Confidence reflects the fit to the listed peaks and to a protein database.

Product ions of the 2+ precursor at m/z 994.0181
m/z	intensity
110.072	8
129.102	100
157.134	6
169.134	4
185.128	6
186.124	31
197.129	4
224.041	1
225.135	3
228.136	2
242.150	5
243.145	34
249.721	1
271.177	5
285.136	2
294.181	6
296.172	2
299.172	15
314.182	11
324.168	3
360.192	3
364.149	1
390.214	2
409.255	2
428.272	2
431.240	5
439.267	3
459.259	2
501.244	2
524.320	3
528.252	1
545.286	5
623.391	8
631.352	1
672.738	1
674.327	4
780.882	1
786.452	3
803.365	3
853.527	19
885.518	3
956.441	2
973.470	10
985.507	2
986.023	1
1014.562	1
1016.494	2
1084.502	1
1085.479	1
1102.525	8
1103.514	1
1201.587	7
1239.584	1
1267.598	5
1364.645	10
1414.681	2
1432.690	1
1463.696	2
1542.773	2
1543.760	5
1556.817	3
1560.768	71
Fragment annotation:
y2 +FK	294.181
y3 +H	431.240
y4 +N	545.286
y5 +E	674.327
y6 +E	803.365
y8 +GL	973.470
y9 +E	1102.525
y10 +V	1201.587
y11 +Y	1364.645
y12 +V	1463.696
y13 +P	1560.768
y13++	780.882
b2 +LA	185.128
b3 +G	242.150
b4 +G	299.172
b6 +KP	524.320
b7 +V	623.391
b8 +Y	786.452
b9 +V	885.518
b10 +E	1014.562
b15	1556.817
y1-H2O	129.102
y4-NH3	528.252
y8-NH3	956.441
y9-H2O	1084.502
y9-NH3	1085.479
y13-H2O	1542.773
y13-NH3	1543.760
b5-H2O	409.255
a2	157.134
a4	271.177
parent-NH3++	985.507
int PV-CO	169.134
int GK	186.124
int PV	197.129
int GGK	243.145
int HF	285.136
int AGGK	314.182
int PVY	360.192
int PVYV	459.259
immonium H	110.072
Possible peptides:
* LAGGKPVYVEGLEENHFK (confidence 99%)
Modified residues: none
Calculated mass: 1986.0211 Da
Precursor mass error: +0.3 ppm
Cleavages seen: 14 of 17
Source protein: Aspartate aminotransferase (aspB, P53001)
Residues: 133-150
Organism: Bacillus subtilis
Observed mass: 1986.022 Da
Stretches of unproven order: L1-A2, G11-L12, F17-K18

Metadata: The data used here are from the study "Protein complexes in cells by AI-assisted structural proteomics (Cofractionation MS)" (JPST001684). Species sampled: Bacillus subtilis subsp. subtilis str. 168. Sample conditions: strain: 168. Enzyme used for proteolysis: trypsin. The mass spectrometer used for acquisition was Q Exactive.